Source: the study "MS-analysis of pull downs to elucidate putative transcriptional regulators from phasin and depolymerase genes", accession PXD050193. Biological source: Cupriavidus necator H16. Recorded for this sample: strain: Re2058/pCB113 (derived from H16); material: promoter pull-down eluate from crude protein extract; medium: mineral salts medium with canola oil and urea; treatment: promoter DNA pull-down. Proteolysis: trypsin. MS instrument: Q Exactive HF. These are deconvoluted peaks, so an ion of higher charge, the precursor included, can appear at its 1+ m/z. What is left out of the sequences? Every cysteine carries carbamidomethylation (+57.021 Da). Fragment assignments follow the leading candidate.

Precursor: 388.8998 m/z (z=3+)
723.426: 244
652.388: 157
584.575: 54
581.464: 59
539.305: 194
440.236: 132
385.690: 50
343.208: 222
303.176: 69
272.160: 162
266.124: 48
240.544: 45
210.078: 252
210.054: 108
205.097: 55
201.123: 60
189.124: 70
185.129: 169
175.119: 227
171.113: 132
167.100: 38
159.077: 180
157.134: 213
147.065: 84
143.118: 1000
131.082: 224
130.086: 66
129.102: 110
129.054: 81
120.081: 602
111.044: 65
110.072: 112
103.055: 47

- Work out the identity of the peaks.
  y1 +R at 175.119 | y2 +Q at 303.176 | y3 +H at 440.236 | y4 +V at 539.305 | y5 +L at 652.388 | y6 +A at 723.426 | b2 +AV at 171.113 | a2 at 143.118 | int(SA-28) at 131.082 | int(AL-28) at 157.134 | int(SA) at 159.077 | int(AL) at 185.129 | int(HQ) at 266.124 | int(SAL) at 272.160 | imm(H) at 110.072

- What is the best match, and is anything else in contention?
  AVSALALVHQR, almost certain

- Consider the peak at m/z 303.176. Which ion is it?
  m/z 303.176 corresponds to y2, i.e. the last 2 residues (QR), charge 1+.

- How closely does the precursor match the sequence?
  The calculated m/z comes out at 388.8998, for an error of +0.1 ppm.

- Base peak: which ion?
  m/z 143.118 is due to a2, that is, the first 2 residues (AV), charge 1+, minus CO.